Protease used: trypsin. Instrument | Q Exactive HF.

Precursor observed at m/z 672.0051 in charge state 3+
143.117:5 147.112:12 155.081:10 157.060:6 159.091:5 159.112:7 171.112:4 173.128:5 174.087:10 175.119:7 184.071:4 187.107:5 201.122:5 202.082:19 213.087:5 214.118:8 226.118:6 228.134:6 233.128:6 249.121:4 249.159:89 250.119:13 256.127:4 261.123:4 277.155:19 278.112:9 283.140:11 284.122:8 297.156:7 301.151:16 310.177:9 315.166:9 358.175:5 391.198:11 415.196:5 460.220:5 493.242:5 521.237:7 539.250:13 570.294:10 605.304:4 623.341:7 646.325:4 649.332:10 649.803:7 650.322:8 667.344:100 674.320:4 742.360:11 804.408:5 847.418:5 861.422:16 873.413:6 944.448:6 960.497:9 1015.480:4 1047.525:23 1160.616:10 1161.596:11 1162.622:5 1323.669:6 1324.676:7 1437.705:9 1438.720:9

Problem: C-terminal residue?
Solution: K = lysine.

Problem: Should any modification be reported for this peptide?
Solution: Nope.

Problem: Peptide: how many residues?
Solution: Number of residues: 17.

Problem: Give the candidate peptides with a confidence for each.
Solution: YLNSVNYLSVGHPPYYK
Confidence: almost certain, 99%
Other contenders: n/a

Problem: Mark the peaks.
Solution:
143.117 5 unknown
147.112 12 y(1)
155.081 10 unknown
157.060 6 unknown
159.091 5 unknown
159.112 7 internal-SV-CO
171.112 4 unknown
173.128 5 internal-LS-CO
174.087 10 internal-NS-CO
175.119 7 unknown
184.071 4 internal-NS-H2O
187.107 5 internal-SV
201.122 5 internal-LS
202.082 19 internal-NS
213.087 5 unknown
214.118 8 internal-VN
226.118 6 unknown
228.134 6 internal-LN
233.128 6 internal-PY-CO
249.121 4 unknown
249.159 89 a(2)
250.119 13 internal-NY-CO
256.127 4 unknown
261.123 4 internal-PY
277.155 19 b(2)
278.112 9 internal-NY
283.140 11 internal-NSV-H2O
284.122 8 unknown
297.156 7 internal-LNS-H2O
301.151 16 internal-NSV
310.177 9 y(2)
315.166 9 internal-LNS
358.175 5 internal-PPY
391.198 11 b(3)
415.196 5 internal-NSVN
460.220 5 b(4)-H2O
493.242 5 unknown
521.237 7 internal-PPYY
539.250 13 unknown
570.294 10 y(4)
605.304 4 unknown
623.341 7 unknown
646.325 4 unknown
649.332 10 unknown
649.803 7 unknown
650.322 8 y(5)-NH3
667.344 100 y(5)
674.320 4 b(6)-NH3
742.360 11 unknown
804.408 5 y(6)
847.418 5 unknown
861.422 16 y(7)
873.413 6 unknown
944.448 6 unknown
960.497 9 y(8)
1015.480 4 unknown
1047.525 23 y(9)
1160.616 10 y(10)
1161.596 11 unknown
1162.622 5 unknown
1323.669 6 y(11)
1324.676 7 y(11) 13C
1437.705 9 y(12)
1438.720 9 y(12) 13C

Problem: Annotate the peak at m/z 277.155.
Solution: That peak, m/z 277.155, is b(2): the first 2 residues (YL), charge 1+.